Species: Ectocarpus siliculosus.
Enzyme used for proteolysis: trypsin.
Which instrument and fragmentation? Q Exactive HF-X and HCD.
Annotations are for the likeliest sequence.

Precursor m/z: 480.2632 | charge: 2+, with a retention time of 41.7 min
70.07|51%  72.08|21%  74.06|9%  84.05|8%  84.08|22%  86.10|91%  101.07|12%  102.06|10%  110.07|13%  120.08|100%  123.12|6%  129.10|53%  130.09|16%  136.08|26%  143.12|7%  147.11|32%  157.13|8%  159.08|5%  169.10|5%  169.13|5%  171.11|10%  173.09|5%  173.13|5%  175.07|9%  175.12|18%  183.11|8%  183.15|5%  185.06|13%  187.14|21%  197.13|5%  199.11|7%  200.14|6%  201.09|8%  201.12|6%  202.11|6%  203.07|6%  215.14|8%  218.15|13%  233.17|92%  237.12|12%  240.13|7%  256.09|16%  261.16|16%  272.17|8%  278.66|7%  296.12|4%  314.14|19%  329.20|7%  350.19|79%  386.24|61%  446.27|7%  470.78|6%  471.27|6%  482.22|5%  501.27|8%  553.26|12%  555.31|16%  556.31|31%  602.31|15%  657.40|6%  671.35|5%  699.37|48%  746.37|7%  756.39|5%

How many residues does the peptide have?
9 residues.

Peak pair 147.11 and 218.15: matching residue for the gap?
Gap: 71.04 | Match: alanine (A) | Residue mass: 71.04

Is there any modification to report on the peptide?
No modifications to list.

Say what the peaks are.
147.11 = y1, 218.15 = y2, 386.24 = y4, 501.27 = y5, 602.31 = y6, 699.37 = y7, 350.19 = y7++, 261.16 = b2, 671.35 = b6, 129.10 = y1-H2O, 130.09 = y1-NH3, 200.14 = y2-H2O, 201.12 = y2-NH3, 233.17 = a2, 169.10 = internal PA, 171.11 = internal PT-CO, 199.11 = internal PT, 240.13 = internal PAA, 296.12 = internal PTD-H2O, 314.14 = internal PTD, 482.22 = internal PTDPA, 553.26 = internal PTDPAA, 70.07 = immonium P, 74.06 = immonium T, 84.08 = immonium K-NH3, 86.10 = immonium L/I, 120.08 = immonium F

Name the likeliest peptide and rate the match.
#1 FLPTDPAAK 0.99

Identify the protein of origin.
Glutathione S-transferase (GST, D7G2C3), residues 152 to 160.

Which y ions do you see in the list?
y1, y2, y4, y5, y6 and y7.

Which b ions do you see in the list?
b2 and b6.

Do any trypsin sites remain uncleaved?
It has none.